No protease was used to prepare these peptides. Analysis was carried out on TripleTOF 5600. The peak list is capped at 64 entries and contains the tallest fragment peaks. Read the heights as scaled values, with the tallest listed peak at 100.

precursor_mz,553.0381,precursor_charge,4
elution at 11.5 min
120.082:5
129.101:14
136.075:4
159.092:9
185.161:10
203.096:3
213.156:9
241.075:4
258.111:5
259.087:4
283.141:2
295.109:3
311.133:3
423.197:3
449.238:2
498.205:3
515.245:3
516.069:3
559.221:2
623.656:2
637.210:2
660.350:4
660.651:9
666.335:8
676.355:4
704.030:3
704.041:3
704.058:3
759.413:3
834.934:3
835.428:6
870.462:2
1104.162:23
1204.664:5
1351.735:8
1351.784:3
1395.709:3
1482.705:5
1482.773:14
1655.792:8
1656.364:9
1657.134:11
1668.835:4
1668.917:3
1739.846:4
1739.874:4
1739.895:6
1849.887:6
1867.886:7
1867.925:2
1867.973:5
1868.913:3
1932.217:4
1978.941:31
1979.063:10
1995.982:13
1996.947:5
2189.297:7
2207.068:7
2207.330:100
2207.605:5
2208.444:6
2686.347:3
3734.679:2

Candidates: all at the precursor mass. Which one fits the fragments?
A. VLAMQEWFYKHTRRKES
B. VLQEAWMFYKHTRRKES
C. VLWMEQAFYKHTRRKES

Answer: B

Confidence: 99%
Identified fragments: y15-H2O = 1978.94, y11 = 1482.77, a2 = 185.16, b2 = 213.16, imm W = 159.09, y10 = 1351.74, y15 3+ = 666.34, imm F = 120.08, y15 = 1996.95, y9 = 1204.66, y12 = 1668.84, y10 2+ = 676.36, imm Y = 136.08, y13 = 1739.87, y12 2+ = 834.93, y16 3+ = 704.03, y14 = 1868.91, y6-NH3 = 759.41, y13 2+ = 870.46, y14 3+ = 623.66